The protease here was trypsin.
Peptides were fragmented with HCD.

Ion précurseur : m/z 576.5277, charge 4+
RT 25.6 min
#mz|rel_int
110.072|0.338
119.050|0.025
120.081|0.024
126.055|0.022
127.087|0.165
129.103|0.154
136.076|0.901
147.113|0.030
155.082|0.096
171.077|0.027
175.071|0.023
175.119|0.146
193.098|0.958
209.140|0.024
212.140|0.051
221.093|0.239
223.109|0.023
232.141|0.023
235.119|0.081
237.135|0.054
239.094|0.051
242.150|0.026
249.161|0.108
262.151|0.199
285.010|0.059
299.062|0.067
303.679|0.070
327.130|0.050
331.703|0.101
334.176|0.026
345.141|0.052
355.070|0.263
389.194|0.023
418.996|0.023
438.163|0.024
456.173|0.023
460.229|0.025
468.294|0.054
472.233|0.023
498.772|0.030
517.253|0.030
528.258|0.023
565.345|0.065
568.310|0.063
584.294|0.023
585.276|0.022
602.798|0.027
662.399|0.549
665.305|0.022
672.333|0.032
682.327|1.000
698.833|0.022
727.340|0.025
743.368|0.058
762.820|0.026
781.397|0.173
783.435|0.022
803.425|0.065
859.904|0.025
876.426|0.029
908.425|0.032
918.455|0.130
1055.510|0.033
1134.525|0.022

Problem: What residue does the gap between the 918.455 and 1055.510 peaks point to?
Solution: It works out to 137.055, which fits histidine (H) (residue mass 137.059).

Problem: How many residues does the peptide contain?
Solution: 21 residues long.

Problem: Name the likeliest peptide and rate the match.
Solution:
  GYLGPPHQGPPM[+15.9949]HHVPGHESR | firm

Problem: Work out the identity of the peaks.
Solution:
H immonium: 110.072
int GP-CO: 127.087
Y immonium: 136.076
int GP: 155.082
y1: 175.119
a2: 193.098
int HV-CO: 209.140
b2: 221.093
int PH: 235.119
int HV: 237.135
y2: 262.151
b3: 334.176
int GPPH: 389.194
int PPHQ: 460.229
int PPHQG: 517.253
y4: 528.258
y5: 585.276
y6-NH3: 665.305
y6: 682.327
y12++: 698.833
y13++: 727.340
y7: 781.397
y16-CH4SO++: 876.426
y16++: 908.425
y8: 918.455
y9: 1055.510

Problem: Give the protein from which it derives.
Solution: Cleavage stimulation factor subunit 2 (CSTF2, P33240, Homo sapiens), residues 345 to 365.